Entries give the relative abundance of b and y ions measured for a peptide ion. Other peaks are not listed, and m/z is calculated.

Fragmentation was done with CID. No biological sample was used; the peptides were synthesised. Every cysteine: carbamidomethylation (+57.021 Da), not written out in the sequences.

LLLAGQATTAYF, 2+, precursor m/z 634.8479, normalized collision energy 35
227.175 = 4 <b2>, 329.150 = 46 <y2>, 340.259 = 7 <b3>, 400.187 = 7 <y3>, 411.297 = 8 <b4>, 468.318 = 36 <b5>, 501.234 = 14 <y4>, 596.377 = 41 <b6>, 602.282 = 22 <y5>, 667.414 = 18 <b7>,
673.319 = 33 <y6>, 768.461 = 20 <b8>, 801.378 = 3 <y7>, 858.399 = 12 <y8>, 869.509 = 16 <b9>, 929.436 = 17 <y9>, 940.546 = 86 <b10>, 1042.520 = 2 <y10>, 1103.609 = 100 <b11>, 1155.604 = 3 <y11>

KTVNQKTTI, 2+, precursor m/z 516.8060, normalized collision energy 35
222.134 = 3 <b4^2>, 230.150 = 9 <b2>, 231.650 = 1 <y4^2>, 233.150 = 38 <y2>, 286.164 = 4 <b5^2>, 295.679 = 1 <y5^2>, 329.218 = 22 <b3>, 334.197 = 8 <y3>, 350.211 = 2 <b6^2>, 352.701 = 1 <y6^2>,
400.735 = 31 <b7^2>, 402.235 = 9 <y7^2>, 443.261 = 19 <b4>, 451.259 = 100 <b8^2>, 452.759 = 8 <y8^2>, 462.292 = 32 <y4>, 571.320 = 25 <b5>, 590.351 = 12 <y5>, 699.415 = 89 <b6>, 704.394 = 31 <y6>,
800.462 = 29 <b7>, 803.462 = 26 <y7>, 901.510 = 5 <b8>, 904.510 = 45 <y8>

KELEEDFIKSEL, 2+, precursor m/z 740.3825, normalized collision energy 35
258.145 = 3 <b2>, 261.145 = 1 <y2>, 348.177 = 6 <y3>, 371.229 = 4 <b3>, 426.229 = 1 <y7^2>, 446.208 = 1 <b7^2>, 476.271 = 39 <y4>, 500.271 = 6 <b4>, 555.272 = 1 <y9^2>, 566.798 = 2 <b9^2>,
589.356 = 11 <y5>, 610.314 = 21 <b10^2>, 629.314 = 9 <b5>, 674.835 = 74 <b11^2>, 676.335 = 2 <y11^2>, 736.424 = 1 <y6>, 744.341 = 20 <b6>, 851.451 = 12 <y7>, 891.409 = 20 <b7>, 980.494 = 14 <y8>,
1004.494 = 100 <b8>, 1109.536 = 10 <y9>, 1132.589 = 46 <b9>, 1219.620 = 4 <b10>, 1222.620 = 17 <y10>, 1348.663 = 1 <b11>, 1351.663 = 15 <y11>

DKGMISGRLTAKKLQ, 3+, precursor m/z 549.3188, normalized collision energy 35
244.129 = 7 <b2>, 260.160 = 3 <y2>, 273.141 = 1 <b5^2>, 294.197 = 1 <y5^2>, 301.151 = 1 <b3>, 344.721 = 3 <y6^2>, 345.168 = 1 <b7^2>, 388.255 = 3 <y3>, 401.263 = 1 <y7^2>, 423.219 = 2 <b8^2>,
432.191 = 4 <b4>, 479.314 = 3 <y8^2>, 516.350 = 3 <y4>, 530.284 = 4 <b10^2>, 545.275 = 1 <b5>, 551.341 = 1 <y10^2>, 587.388 = 2 <y5>, 607.883 = 12 <y11^2>, 629.850 = 5 <b12^2>, 632.307 = 2 <b6>,
673.403 = 12 <y12^2>, 688.435 = 3 <y6>, 689.329 = 2 <b7>, 693.898 = 12 <b13^2>, 701.914 = 100 <y13^2>, 750.440 = 22 <b14^2>, 801.519 = 1 <y7>, 845.430 = 1 <b8>, 957.620 = 1 <y8>, 958.514 = 1 <b9>,
1014.642 = 1 <y9>, 1059.562 = 1 <b10>, 1101.674 = 1 <y10>, 1130.599 = 1 <b11>, 1214.758 = 1 <y11>, 1258.694 = 1 <b12>

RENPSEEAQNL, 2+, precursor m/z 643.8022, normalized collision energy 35
246.145 = 11 <y2>, 286.151 = 6 <b2>, 357.164 = 7 <b6^2>, 374.203 = 8 <y3>, 400.194 = 23 <b3>, 421.686 = 5 <b7^2>, 445.241 = 14 <y4>, 457.204 = 12 <b8^2>, 497.247 = 3 <b4>, 521.233 = 14 <b9^2>,
574.283 = 7 <y5>, 578.255 = 100 <b10^2>, 584.279 = 11 <b5>, 703.326 = 3 <y6>, 713.321 = 28 <b6>, 842.364 = 22 <b7>, 887.411 = 10 <y8>, 913.401 = 27 <b8>, 1001.453 = 2 <y9>, 1041.460 = 45 <b9>,
1155.503 = 2 <b10>

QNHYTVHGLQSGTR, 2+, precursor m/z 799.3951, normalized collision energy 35
243.109 = 1 <b2>, 276.167 = 3 <y2>, 333.188 = 3 <y3>, 380.168 = 8 <b3>, 420.220 = 11 <y4>, 428.225 = 3 <y8^2>, 469.217 = 1 <b8^2>, 477.759 = 1 <y9^2>, 525.759 = 5 <b9^2>, 543.231 = 4 <b4>,
548.279 = 15 <y5>, 609.815 = 6 <y11^2>, 633.305 = 2 <b11^2>, 661.363 = 10 <y6>, 678.344 = 74 <y12^2>, 712.339 = 6 <b13^2>, 718.384 = 63 <y7>, 735.366 = 14 <y13^2>, 743.347 = 18 <b6>, 855.443 = 100 <y8>,
880.406 = 16 <b7>, 937.427 = 3 <b8>, 954.512 = 32 <y9>, 1050.512 = 5 <b9>, 1055.559 = 49 <y10>, 1178.570 = 2 <b10>, 1218.623 = 20 <y11>, 1355.682 = 9 <y12>, 1423.671 = 1 <b13>

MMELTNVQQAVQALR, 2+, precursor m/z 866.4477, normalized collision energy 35
263.088 = 2 <b2>, 288.203 = 5 <y2>, 359.240 = 15 <y3>, 392.131 = 7 <b3>, 393.235 = 1 <y7^2>, 457.264 = 2 <y8^2>, 487.299 = 54 <y4>, 505.215 = 6 <b4>, 506.799 = 1 <y9^2>, 586.367 = 24 <y5>,
606.263 = 6 <b5>, 614.344 = 23 <y11^2>, 657.404 = 30 <y6>, 670.886 = 9 <y12^2>, 720.305 = 7 <b6>, 735.407 = 8 <y13^2>, 785.463 = 29 <y7>, 819.374 = 33 <b7>, 913.521 = 100 <y8>, 947.432 = 7 <b8>,
1012.590 = 22 <y9>, 1075.491 = 10 <b9>, 1126.633 = 39 <y10>, 1146.528 = 15 <b10>, 1227.680 = 34 <y11>, 1245.597 = 34 <b11>, 1340.765 = 7 <y12>, 1373.655 = 17 <b12>, 1444.692 = 8 <b13>, 1469.807 = 2 <y13>,
1557.776 = 30 <b14>

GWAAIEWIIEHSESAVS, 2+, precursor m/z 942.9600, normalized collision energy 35
276.155 = 1 <y3>, 315.145 = 1 <b3>, 363.187 = 1 <y4>, 386.182 = 1 <b4>, 423.185 = 1 <y8^2>, 479.727 = 1 <y9^2>, 492.230 = 1 <y5>, 499.266 = 1 <b5>, 536.269 = 1 <y10^2>, 579.262 = 1 <y6>,
628.309 = 1 <b6>, 629.309 = 1 <y11^2>, 653.833 = 1 <b11^2>, 693.830 = 1 <y12^2>, 697.349 = 1 <b12^2>, 716.321 = 1 <y7>, 750.372 = 1 <y13^2>, 761.870 = 8 <b13^2>, 805.386 = 9 <b14^2>, 814.388 = 2 <b7>,
821.410 = 1 <y15^2>, 840.904 = 30 <b15^2>, 890.439 = 100 <b16^2>, 914.449 = 1 <y16^2>, 927.472 = 3 <b8>, 958.448 = 1 <y9>, 1040.556 = 2 <b9>, 1071.532 = 1 <y10>, 1169.599 = 2 <b10>, 1257.611 = 1 <y11>,
1306.658 = 2 <b11>, 1386.654 = 1 <y12>, 1393.690 = 1 <b12>, 1499.738 = 1 <y13>, 1522.733 = 7 <b13>, 1570.775 = 1 <y14>, 1609.765 = 3 <b14>, 1641.812 = 1 <y15>, 1680.802 = 2 <b15>

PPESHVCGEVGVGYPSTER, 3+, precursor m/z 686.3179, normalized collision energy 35
195.113 = 1 <b2>, 203.108 = 1 <y3^2>, 295.151 = 5 <y5^2>, 304.162 = 1 <y2>, 324.155 = 3 <b3>, 324.161 = 3 <b6^2>, 404.176 = 4 <b7^2>, 405.193 = 2 <y7^2>, 405.209 = 2 <y3>, 411.187 = 3 <b4>,
432.687 = 3 <b8^2>, 454.727 = 5 <y8^2>, 483.238 = 6 <y9^2>, 492.241 = 4 <y4>, 497.208 = 20 <b9^2>, 532.772 = 14 <y10^2>, 546.743 = 52 <b10^2>, 548.246 = 9 <b5>, 575.253 = 79 <b11^2>, 589.294 = 77 <y5>,
597.293 = 6 <y11^2>, 624.788 = 57 <b12^2>, 647.315 = 8 <b6>, 653.298 = 62 <b13^2>, 734.830 = 38 <b14^2>, 752.357 = 28 <y6>, 755.354 = 1 <y14^2>, 783.356 = 1 <b15^2>, 807.345 = 17 <b7>, 809.379 = 100 <y7>,
823.883 = 2 <y15^2>, 826.872 = 2 <b16^2>, 864.367 = 1 <b8>, 867.399 = 2 <y16^2>, 877.396 = 2 <b17^2>, 908.447 = 12 <y8>, 931.921 = 1 <y17^2>, 941.917 = 3 <b18^2>, 965.469 = 38 <y9>, 980.447 = 1 <y18^2>,
993.409 = 11 <b9>, 1064.537 = 7 <y10>, 1092.478 = 9 <b10>, 1149.499 = 8 <b11>, 1193.580 = 1 <y11>, 1248.568 = 2 <b12>, 1250.601 = 1 <y12>, 1305.589 = 3 <b13>, 1410.632 = 1 <y13>, 1468.653 = 2 <b14>

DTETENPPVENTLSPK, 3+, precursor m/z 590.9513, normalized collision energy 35
217.082 = 11 <b2>, 244.166 = 4 <y2>, 273.168 = 1 <y5^2>, 330.190 = 1 <y6^2>, 331.198 = 9 <y3>, 346.124 = 8 <b3>, 394.711 = 5 <y7^2>, 444.245 = 5 <y8^2>, 444.282 = 5 <y4>, 447.172 = 17 <b4>,
492.772 = 22 <y9^2>, 541.298 = 86 <y10^2>, 545.329 = 6 <y5>, 576.215 = 39 <b5>, 598.320 = 2 <y11^2>, 659.372 = 7 <y6>, 662.841 = 6 <y12^2>, 690.258 = 100 <b6>, 713.365 = 18 <y13^2>, 787.310 = 4 <b7>,
788.415 = 8 <y7>, 828.410 = 1 <y15^2>, 884.363 = 1 <b8>, 887.483 = 4 <y8>, 983.432 = 6 <b9>, 984.536 = 4 <y9>, 1081.589 = 2 <y10>, 1112.474 = 1 <b10>, 1195.632 = 1 <y11>, 1226.517 = 1 <b11>,
1440.649 = 1 <b13>

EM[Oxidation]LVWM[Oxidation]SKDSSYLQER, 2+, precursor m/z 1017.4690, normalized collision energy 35
304.162 = 2 <y2>, 390.169 = 6 <b3>, 432.220 = 15 <y3>, 489.238 = 10 <b4>, 499.233 = 2 <y8^2>, 519.243 = 1 <b8^2>, 545.304 = 21 <y4>, 563.280 = 1 <y9^2>, 620.273 = 2 <b10^2>, 663.789 = 2 <b11^2>,
675.317 = 9 <b5>, 680.314 = 6 <y11^2>, 708.367 = 19 <y5>, 745.321 = 1 <b12^2>, 773.354 = 45 <y12^2>, 795.400 = 21 <y6>, 801.863 = 1 <b13^2>, 822.888 = 34 <y13^2>, 879.430 = 34 <y14^2>, 882.432 = 98 <y7>,
909.384 = 9 <b7>, 930.413 = 4 <b15^2>, 952.948 = 32 <y15^2>, 997.458 = 98 <y8>, 1037.479 = 2 <b8>, 1125.553 = 28 <y9>, 1152.506 = 31 <b9>, 1212.585 = 94 <y10>, 1239.538 = 6 <b10>, 1326.570 = 3 <b11>,
1359.621 = 50 <y11>, 1489.634 = 3 <b12>, 1545.700 = 100 <y12>, 1602.718 = 6 <b13>, 1644.769 = 10 <y13>, 1730.776 = 4 <b14>, 1757.853 = 3 <y14>, 1859.819 = 12 <b15>

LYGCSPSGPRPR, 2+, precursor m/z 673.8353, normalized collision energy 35
272.172 = 39 <y2>, 277.155 = 22 <b2>, 334.176 = 13 <b3>, 335.193 = 4 <y6^2>, 383.720 = 27 <y7^2>, 427.236 = 26 <y8^2>, 428.273 = 5 <y3>, 494.207 = 5 <b4>, 507.251 = 20 <y9^2>, 525.326 = 15 <y4>,
535.762 = 100 <y10^2>, 538.253 = 9 <b10^2>, 581.239 = 8 <b5>, 582.347 = 29 <y5>, 586.779 = 8 <b11^2>, 617.293 = 72 <y11^2>, 669.379 = 2 <y6>, 678.292 = 4 <b6>, 765.324 = 3 <b7>, 766.432 = 49 <y7>,
822.345 = 2 <b8>, 853.464 = 19 <y8>, 919.398 = 1 <b9>, 1013.495 = 4 <y9>, 1070.516 = 66 <y10>, 1075.499 = 45 <b10>, 1172.552 = 42 <b11>, 1233.579 = 1 <y11>

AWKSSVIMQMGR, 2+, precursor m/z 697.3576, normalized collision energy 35
232.140 = 2 <y2>, 258.124 = 8 <b2>, 330.179 = 1 <b6^2>, 363.181 = 7 <y3>, 368.186 = 1 <y6^2>, 386.219 = 6 <b3>, 417.720 = 3 <y7^2>, 452.241 = 4 <b8^2>, 461.236 = 4 <y8^2>, 473.251 = 12 <b4>,
491.239 = 14 <y4>, 504.752 = 4 <y9^2>, 516.271 = 4 <b9^2>, 560.283 = 12 <b5>, 568.799 = 89 <y10^2>, 581.791 = 9 <b10^2>, 610.302 = 7 <b11^2>, 622.280 = 34 <y5>, 659.351 = 25 <b6>, 661.839 = 9 <y11^2>,
735.364 = 45 <y6>, 772.435 = 15 <b7>, 834.432 = 20 <y7>, 903.476 = 13 <b8>, 921.464 = 41 <y8>, 1008.497 = 100 <y9>, 1031.534 = 7 <b9>, 1136.591 = 16 <y10>, 1162.575 = 5 <b10>, 1219.596 = 7 <b11>,
1322.671 = 1 <y11>